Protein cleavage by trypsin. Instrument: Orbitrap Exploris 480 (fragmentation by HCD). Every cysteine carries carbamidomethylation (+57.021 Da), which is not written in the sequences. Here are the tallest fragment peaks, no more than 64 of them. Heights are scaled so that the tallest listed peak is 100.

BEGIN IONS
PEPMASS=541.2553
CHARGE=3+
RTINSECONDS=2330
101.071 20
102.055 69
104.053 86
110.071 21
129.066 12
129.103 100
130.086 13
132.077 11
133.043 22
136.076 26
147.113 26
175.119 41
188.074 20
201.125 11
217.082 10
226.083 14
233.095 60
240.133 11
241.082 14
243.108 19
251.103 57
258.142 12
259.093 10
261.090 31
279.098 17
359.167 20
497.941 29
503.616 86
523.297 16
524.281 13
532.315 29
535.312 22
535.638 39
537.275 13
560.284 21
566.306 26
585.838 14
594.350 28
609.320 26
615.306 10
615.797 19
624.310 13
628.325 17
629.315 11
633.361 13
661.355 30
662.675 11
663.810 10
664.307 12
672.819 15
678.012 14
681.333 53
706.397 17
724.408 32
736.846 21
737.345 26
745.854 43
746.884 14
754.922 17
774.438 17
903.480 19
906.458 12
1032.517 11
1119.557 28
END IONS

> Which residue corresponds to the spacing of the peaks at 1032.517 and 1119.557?
gap=87.040; residue=serine (S); residue mass=87.032

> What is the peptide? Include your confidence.
MENQSEELEEKQK
ID confidence: 99%

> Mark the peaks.
101.071: immonium Q | 102.055: immonium E | 104.053: immonium M | 129.103: y1-H2O | 130.086: y1-NH3 | 147.113: y1 | 233.095: a2 | 258.142: y2-NH3 | 261.090: b2 | 532.315: y4 | 560.284: y9++ | 615.306: y10-H2O++ | 615.797: y10-NH3++ | 624.310: y10++ | 661.355: y5 | 672.819: y11-NH3++ | 681.333: y11++ | 736.846: y12-H2O++ | 737.345: y12-NH3++ | 745.854: y12++ | 774.438: y6 | 903.480: y7 | 1032.517: y8 | 1119.557: y9

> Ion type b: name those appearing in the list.
b2.

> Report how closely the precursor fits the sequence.
By calculation the m/z is 541.2506, which means an error of +8.6 ppm.

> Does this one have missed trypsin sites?
The chain stayed uncut after K11, which makes 1.

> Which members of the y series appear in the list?
y1, y4, y5, y6, y7, y8, y9, y10, y11 and y12.